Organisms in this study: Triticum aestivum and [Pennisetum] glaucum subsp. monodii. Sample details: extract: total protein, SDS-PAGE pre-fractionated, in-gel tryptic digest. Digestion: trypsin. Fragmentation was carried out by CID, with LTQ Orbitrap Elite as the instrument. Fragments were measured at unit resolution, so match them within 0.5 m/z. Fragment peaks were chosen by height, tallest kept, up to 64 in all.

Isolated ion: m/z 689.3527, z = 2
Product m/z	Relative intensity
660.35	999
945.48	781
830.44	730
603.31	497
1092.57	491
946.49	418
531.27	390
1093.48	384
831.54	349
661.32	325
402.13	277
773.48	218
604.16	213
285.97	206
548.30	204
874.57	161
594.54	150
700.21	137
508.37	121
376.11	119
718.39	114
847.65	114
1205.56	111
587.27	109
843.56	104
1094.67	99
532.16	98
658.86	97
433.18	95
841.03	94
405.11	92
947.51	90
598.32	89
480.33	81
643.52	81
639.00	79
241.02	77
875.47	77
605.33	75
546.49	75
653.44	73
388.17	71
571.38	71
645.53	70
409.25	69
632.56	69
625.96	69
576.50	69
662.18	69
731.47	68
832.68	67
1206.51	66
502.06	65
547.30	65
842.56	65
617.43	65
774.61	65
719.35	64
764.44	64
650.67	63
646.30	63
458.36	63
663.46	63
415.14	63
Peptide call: TALFDGIEEGGIR (prob. 99%)
Theoretical neutral mass: 1376.6936 Da
Share of listed intensity explained: 67%
Bond coverage: 9 of 12
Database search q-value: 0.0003
Observed mass: 1376.691 Da
Order taken from the database: G10-R13
Interpreted peaks: {"402.13": "y4", "433.18": "b4", "531.27": "y5", "532.16": "y5 iso1", "548.30": "b5", "587.27": "b6-H2O", "594.54": "y11-H2O^2+", "603.31": "y11^2+", "605.33": "b6", "639.00": "y12^2+", "660.35": "y6", "661.32": "y6 iso1", "718.39": "b7", "719.35": "b7 iso1", "773.48": "y7", "774.61": "y7 iso1", "830.44": "y8", "831.54": "y8 iso1", "945.48": "y9", "946.49": "y9 iso1", "1092.57": "y10", "1093.48": "y10 iso1", "1205.56": "y11", "1206.51": "y11 iso1"}